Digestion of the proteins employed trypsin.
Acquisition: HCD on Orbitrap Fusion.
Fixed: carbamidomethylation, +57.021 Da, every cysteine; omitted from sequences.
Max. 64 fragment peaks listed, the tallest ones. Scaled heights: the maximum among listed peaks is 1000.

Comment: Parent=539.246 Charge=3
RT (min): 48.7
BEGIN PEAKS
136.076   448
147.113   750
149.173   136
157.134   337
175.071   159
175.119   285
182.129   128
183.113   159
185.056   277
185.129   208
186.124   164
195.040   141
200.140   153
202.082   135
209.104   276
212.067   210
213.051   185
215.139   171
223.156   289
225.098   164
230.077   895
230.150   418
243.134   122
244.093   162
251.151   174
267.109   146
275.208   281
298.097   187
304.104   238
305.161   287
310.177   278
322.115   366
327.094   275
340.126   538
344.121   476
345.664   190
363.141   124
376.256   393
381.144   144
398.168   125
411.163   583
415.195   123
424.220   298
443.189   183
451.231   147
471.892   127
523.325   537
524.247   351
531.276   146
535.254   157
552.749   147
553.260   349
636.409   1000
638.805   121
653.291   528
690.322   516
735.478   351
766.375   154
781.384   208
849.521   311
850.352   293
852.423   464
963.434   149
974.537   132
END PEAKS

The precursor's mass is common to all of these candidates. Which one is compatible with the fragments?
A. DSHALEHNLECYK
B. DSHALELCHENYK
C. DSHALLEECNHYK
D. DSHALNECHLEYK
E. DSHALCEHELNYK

Chosen: B (DSHALELCHENYK).

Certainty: 0.99
Annotation: 136.076 imm Y; 147.113 y1; 175.071 a2; 185.056 b2-H2O; 310.177 y2; 322.115 b3-H2O; 340.126 b3; 345.664 y5++; 411.163 b4; 424.220 y3; 451.231 internal HALE; 471.892 y11+++; 524.247 b5; 535.254 y4-H2O; 553.260 y4; 638.805 y10++; 653.291 b6; 690.322 y5; 766.375 b7; 850.352 y6; 963.434 y7
Probable second peptide in the scan: DNNVLFTKK, 2+, precursor 539.80. Ions: 230.077 b2; 275.208 y2; 344.121 b3; 376.256 y3; 443.189 b4; 523.325 y4; 636.409 y5; 735.478 y6; 849.521 y7